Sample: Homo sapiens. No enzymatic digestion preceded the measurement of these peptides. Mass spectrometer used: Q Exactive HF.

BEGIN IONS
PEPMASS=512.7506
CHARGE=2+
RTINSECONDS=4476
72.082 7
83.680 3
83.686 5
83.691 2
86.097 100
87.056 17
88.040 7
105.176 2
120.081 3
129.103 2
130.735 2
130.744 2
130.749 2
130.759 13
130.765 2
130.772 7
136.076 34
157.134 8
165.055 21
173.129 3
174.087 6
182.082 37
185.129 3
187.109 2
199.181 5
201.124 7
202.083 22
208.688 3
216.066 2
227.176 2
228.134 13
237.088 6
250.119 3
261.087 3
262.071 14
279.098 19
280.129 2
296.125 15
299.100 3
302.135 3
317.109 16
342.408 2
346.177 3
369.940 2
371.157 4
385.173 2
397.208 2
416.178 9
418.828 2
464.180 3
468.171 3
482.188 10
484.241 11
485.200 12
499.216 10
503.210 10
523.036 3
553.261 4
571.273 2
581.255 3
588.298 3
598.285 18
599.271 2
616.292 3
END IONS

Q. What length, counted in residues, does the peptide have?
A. 9 residues long.

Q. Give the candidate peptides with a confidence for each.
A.
* NSDVSLLNY (99%)

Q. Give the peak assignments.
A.
182.082,y1
296.125,y2
202.083,b2
317.109,b3
416.178,b4
503.210,b5
616.292,b6
279.098,y2-NH3
299.100,b3-H2O
485.200,b5-H2O
598.285,b6-H2O
599.271,b6-NH3
87.056,a1
174.087,a2
588.298,a6
173.129,internal SL-CO
187.109,internal VS
199.181,internal LL-CO
201.124,internal SL
227.176,internal LL
228.134,internal LN
302.135,internal SDV
72.082,Imm-V
86.097,Imm-L/I
88.040,Imm-D
136.076,Imm-Y

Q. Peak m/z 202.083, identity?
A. m/z 202.083 is b2: the first 2 residues (NS), charge 1+.

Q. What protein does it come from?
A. Homeodomain-interacting protein kinase 1 (HIPK1, Q86Z02), residues 604 to 612.